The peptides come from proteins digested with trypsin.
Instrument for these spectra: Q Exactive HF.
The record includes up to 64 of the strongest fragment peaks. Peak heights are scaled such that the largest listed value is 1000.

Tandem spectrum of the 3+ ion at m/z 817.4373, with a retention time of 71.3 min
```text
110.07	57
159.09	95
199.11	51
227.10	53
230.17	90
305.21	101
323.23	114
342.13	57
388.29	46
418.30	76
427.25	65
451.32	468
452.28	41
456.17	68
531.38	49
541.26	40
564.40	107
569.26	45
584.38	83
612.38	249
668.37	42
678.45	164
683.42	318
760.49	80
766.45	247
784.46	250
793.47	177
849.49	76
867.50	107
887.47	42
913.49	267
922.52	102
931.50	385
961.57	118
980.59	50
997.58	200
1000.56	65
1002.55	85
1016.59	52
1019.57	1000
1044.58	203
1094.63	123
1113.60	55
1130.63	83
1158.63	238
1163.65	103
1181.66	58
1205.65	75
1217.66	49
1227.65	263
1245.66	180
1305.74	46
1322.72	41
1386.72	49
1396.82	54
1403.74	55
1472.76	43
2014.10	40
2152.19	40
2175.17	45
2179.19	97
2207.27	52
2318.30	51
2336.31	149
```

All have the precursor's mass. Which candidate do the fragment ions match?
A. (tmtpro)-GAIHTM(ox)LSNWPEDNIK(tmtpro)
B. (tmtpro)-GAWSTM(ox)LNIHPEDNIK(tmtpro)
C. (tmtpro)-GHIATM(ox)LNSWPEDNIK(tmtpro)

(C)

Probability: 0.99
Peak annotations:
110.07  immonium H
159.09  immonium W
199.11  int PE-CO
227.10  int PE
305.21  cleaved tag
342.13  int PED
451.32  y1
456.17  int PEDN
564.40  y2
569.26  int PEDNI
584.38  a3
612.38  b3
678.45  y3
683.42  b4
766.45  b5-H2O
784.46  b5
793.47  y4
867.50  b6-CH4SO
913.49  b6-H2O
922.52  y5
931.50  b6
980.59  b7-CH4SO
1002.55  y6-NH3
1016.59  a7
1019.57  y6
1044.58  b7
1094.63  b8-CH4SO
1130.63  a8
1158.63  b8
1181.66  b9-CH4SO
1205.65  y7
1217.66  a9
1227.65  b9-H2O
1245.66  b9